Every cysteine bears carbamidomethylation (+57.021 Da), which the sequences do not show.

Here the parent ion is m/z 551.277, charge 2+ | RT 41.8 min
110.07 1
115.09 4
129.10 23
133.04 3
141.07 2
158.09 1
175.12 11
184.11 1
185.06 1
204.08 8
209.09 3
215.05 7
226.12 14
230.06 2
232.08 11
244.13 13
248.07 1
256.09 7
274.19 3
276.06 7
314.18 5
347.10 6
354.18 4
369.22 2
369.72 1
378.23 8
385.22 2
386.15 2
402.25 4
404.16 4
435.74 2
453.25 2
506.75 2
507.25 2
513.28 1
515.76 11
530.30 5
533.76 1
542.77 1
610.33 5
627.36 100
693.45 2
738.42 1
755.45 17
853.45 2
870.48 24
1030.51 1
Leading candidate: ACDKPQQVR
Confidence: 99%
PTMs: only the fixed ones
Formula: C44H76N16O15S
Calculated mass: 1100.5397 Da
Bond coverage: 8 of 8
Order taken from the database: none
Interpreted peaks:
133.04: immonium C(cam)
158.09: y1-NH3
175.12: y1
204.08: a2
226.12: int. PQ
232.08: b2
244.13: int. DK
248.07: int. CD-CO
274.19: y2
276.06: int. CD
314.18: y5++
347.10: b3
354.18: int. PQQ
369.72: y6-NH3++
378.23: y6++
385.22: y3-NH3
402.25: y3
404.16: int. CDK
435.74: y7++
453.25: int. PQQV
506.75: y8-H2O++
507.25: y8-NH3++
513.28: y4-NH3
515.76: y8++
530.30: y4
542.77: prec-NH3++
610.33: y5-NH3
627.36: y5
738.42: y6-NH3
755.45: y6
853.45: y7-NH3
870.48: y7
1030.51: y8

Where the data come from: The sample was sourced from Homo sapiens. Conditions of this sample: clinical group: histologically normal; time: adult; material: lung; extract: SDS-PAGE gel protein fractionation; method: gel fractionation, LTQ Orbitrap Elite; fraction: 06. The fragments were produced by HCD.